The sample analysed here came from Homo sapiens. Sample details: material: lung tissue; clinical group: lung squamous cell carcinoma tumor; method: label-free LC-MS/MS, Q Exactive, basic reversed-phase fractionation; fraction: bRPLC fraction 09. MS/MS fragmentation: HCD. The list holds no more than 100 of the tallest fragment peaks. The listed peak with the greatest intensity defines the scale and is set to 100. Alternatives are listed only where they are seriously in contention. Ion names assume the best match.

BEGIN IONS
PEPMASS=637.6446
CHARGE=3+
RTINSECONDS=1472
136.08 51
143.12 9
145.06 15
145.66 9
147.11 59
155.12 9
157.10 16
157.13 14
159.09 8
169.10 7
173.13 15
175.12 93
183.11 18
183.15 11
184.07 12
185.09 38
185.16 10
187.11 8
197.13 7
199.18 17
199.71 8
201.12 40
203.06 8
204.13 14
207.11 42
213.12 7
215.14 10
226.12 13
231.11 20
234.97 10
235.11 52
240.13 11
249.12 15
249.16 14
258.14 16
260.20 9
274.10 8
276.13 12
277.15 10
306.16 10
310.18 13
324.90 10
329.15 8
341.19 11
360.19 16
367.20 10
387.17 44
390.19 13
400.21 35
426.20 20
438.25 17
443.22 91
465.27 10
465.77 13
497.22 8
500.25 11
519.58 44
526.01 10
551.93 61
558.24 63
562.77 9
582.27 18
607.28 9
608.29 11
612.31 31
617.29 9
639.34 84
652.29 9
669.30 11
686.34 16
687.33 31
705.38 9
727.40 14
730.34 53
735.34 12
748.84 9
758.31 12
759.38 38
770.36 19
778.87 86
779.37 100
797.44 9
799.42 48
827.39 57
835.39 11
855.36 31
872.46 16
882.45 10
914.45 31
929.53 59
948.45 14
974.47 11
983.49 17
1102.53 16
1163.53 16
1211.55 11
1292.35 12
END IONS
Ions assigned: 175.12 [y1], 306.16 [y2], 443.22 [y3], 558.24 [y4], 686.34 [y5], 799.42 [y6], 400.21 [y6++], 914.45 [y7], 730.34 [y12++], 778.87 [y13++], 827.39 [y14++], 145.06 [b2], 258.14 [b3], 1211.55 [y9-NH3], 240.13 [b3-H2O], 329.15 [int. PSGS], 426.20 [int. PPSGS], 159.09 [W immonium], 779.37 [y13++ isotope]
What it could be:
1) SGLPPSGSWQDLKDHMR (99%)
Mods: none
Elemental formula: C82H127N25O26S
Monoisotopic mass: 1909.9105 Da
Cleavages seen: 11 of 16